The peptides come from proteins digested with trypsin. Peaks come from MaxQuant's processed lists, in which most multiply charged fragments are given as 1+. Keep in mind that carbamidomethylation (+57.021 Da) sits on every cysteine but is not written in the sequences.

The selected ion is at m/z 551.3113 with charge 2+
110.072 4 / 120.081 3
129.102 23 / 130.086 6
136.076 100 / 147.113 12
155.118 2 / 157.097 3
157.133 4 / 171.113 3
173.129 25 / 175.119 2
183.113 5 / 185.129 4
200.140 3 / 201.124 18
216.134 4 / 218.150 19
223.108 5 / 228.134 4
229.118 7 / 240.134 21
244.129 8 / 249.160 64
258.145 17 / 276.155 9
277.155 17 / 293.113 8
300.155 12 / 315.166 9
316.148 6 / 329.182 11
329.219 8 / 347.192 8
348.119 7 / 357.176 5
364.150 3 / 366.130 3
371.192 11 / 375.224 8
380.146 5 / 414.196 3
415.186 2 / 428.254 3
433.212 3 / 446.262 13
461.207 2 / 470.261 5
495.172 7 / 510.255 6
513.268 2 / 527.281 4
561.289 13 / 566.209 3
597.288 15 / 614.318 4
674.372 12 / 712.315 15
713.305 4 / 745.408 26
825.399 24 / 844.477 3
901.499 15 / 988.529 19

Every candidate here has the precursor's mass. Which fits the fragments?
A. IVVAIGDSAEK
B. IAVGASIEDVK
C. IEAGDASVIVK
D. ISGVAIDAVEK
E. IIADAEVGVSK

Answer D: ISGVAIDAVEK. Count of matched b and y ions: 4 for A, 3 for B, 3 for C, 13 for D and 2 for E.

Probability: 99%
Fragment annotation: 745.408 (y7); 173.129 (a2); 129.102 (y1-H2O); 240.134 (b3-H2O); 988.529 (y10); 201.124 (b2); 258.145 (b3); 901.499 (y9); 446.262 (y4); 561.289 (y5); 674.372 (y6); 300.155 (int. AID); 147.113 (y1); 371.192 (int. AIDA); 276.155 (y2); 315.166 (int. SGVA); 244.129 (int. SGV); 375.224 (y3); 130.086 (y1-NH3); 183.113 (b2-H2O); 228.134 (int. GVA); 844.477 (y8); 428.254 (b5); 415.186 (int. DAVE)